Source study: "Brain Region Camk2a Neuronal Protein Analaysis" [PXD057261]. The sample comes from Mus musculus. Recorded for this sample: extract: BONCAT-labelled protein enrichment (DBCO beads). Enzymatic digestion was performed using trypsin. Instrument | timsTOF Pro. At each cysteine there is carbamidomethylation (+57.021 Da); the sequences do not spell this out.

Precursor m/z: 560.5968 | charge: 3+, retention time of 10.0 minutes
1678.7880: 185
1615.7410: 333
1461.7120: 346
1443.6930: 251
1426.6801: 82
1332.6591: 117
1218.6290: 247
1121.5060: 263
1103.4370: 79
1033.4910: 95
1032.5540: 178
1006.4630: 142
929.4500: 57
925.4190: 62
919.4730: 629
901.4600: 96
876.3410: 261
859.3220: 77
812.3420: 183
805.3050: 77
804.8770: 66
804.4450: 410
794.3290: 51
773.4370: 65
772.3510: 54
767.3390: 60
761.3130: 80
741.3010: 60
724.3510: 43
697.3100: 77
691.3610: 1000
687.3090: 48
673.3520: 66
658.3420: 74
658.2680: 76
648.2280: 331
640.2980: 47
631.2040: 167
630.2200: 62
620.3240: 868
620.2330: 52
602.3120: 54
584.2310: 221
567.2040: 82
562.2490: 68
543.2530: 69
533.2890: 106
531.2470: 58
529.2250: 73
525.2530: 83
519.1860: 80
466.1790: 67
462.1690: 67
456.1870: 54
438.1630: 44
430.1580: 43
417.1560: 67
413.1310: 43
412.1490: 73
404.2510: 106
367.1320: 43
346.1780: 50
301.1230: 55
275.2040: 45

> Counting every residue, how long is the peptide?
15 residues long.

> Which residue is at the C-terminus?
Lysine, i.e. K.

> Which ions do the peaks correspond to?
275.2040 (y2), 404.2510 (y3), 533.2890 (y4), 620.3240 (y5), 691.3610 (y6), 346.1780 (y6++), 804.4450 (y7), 919.4730 (y8), 1032.5540 (y9), 1218.6290 (y11), 1332.6591 (y12), 1461.7120 (y13), 804.8770 (y14++), 462.1690 (b4), 519.1860 (b5), 648.2280 (b6), 761.3130 (b7), 876.3410 (b8), 767.3390 (b14++), 602.3120 (y5-H2O), 673.3520 (y6-H2O), 901.4600 (y8-H2O), 1443.6930 (y13-H2O), 584.2310 (b6-CH4SO), 630.2200 (b6-H2O), 631.2040 (b6-NH3), 697.3100 (b7-CH4SO), 812.3420 (b8-CH4SO), 859.3220 (b8-NH3), 925.4190 (b9-CH4SO), 620.2330 (a6), 430.1580 (int. ENGE)

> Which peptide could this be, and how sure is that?
AM(+15.99)ENGEIDLASEEKK
Estimated confidence: 99%
Close rivals: none in contention

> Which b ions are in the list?
b4, b5, b6, b7, b8 and b14.

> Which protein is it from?
Oxysterol-binding protein-related protein 1 (Osbpl1a, Q91XL9), residues 880 to 894.

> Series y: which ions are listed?
y2, y3, y4, y5, y6, y7, y8, y9, y11, y12, y13 and y14.